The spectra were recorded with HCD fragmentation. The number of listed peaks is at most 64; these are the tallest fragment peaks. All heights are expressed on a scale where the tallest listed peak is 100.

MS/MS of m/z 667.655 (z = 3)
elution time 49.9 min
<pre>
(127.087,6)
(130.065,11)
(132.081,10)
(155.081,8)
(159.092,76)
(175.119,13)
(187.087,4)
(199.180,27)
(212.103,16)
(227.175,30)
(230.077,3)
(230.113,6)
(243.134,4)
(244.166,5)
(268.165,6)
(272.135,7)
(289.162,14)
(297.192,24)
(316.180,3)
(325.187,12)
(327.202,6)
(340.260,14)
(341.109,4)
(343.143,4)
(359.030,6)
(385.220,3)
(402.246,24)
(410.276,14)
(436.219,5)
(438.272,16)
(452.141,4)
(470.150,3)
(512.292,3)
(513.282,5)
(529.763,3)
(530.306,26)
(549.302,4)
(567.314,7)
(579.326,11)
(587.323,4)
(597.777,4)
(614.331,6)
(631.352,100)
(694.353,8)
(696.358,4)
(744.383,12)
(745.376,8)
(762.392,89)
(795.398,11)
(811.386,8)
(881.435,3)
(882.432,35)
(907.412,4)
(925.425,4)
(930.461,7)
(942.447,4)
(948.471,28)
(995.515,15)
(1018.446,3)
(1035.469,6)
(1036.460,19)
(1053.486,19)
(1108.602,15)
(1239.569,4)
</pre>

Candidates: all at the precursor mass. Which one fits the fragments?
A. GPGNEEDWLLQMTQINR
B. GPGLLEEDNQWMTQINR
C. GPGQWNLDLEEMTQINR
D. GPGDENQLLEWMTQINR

Candidate B. Ion matches (b and y): 10 for A, 18 for B, 10 for C and 12 for D.

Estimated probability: 99%
Fragment annotation:
y1	175.119
y2	289.162
y3	402.246
y4	530.306
y5	631.352
y5++	316.180
y6	762.392
y7	948.471
b2	155.081
b3	212.103
b4	325.187
b5	438.272
b6	567.314
b7	696.358
b8	811.386
b9	925.425
b10	1053.486
b11	1239.569
y2-NH3	272.135
y3-NH3	385.220
y4-H2O	512.292
y4-NH3	513.282
y5-NH3	614.331
y6-H2O	744.383
y7-H2O	930.461
y8-H2O++	529.763
b6-H2O	549.302
b9-H2O	907.412
b10-H2O	1035.469
b10-NH3	1036.460
a2	127.087
a4	297.192
a5	410.276
internal LL-CO	199.180
internal LL	227.175
internal DN	230.077
internal TQ	230.113
internal LE	243.134
internal PGL	268.165
immonium W	159.092